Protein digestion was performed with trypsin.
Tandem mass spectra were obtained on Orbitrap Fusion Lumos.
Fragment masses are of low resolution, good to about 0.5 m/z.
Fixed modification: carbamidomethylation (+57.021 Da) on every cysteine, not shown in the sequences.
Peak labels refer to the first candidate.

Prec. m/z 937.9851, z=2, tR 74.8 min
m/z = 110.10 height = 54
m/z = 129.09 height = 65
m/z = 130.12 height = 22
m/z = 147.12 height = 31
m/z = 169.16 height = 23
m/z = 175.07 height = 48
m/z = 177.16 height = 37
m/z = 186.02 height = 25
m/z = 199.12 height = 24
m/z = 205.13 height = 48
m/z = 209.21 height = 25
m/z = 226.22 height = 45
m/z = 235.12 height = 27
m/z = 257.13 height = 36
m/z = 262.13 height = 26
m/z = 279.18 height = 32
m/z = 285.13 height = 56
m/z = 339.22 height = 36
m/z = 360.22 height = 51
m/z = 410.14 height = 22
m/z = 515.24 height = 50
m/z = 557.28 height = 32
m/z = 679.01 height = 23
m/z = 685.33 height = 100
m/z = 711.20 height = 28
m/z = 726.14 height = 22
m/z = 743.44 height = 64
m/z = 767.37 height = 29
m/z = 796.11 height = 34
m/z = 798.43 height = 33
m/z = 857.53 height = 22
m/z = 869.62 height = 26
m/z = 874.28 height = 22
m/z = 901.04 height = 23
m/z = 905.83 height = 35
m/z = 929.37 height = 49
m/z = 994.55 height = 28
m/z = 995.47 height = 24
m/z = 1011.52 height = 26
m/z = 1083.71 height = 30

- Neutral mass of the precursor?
  By the relation M = (m/z − 1.00728) × 2, M is 1873.956 Da.

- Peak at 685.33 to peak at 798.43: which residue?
  The gap comes to 113.10. The residue that fits is leucine or isoleucine (L/I), residue mass 113.08.

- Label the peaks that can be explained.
  147.12 = y1+ +K | 360.22 = y3+ +GR | 685.33 = y6+ +PLD | 798.43 = y7+ +L | 743.44 = y13++ | 205.13 = b2+ +GF | 262.13 = b3+ +G | 129.09 = y1-H2O+ | 285.13 = y2-H2O+ | 711.20 = b7-NH3+ | 177.16 = a2+

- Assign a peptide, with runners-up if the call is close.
  GFGQPQLAM[+15.9949]MLPLDGRK - 90% / GFGQPQLAMM[+15.9949]LPLDGRK - 5%
Same sequence; the site is what is uncertain.

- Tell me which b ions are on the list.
  b2 and b3.

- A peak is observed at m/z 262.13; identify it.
  m/z 262.13 is due to b3+, that is, the first 3 residues (GFG), charge 1+.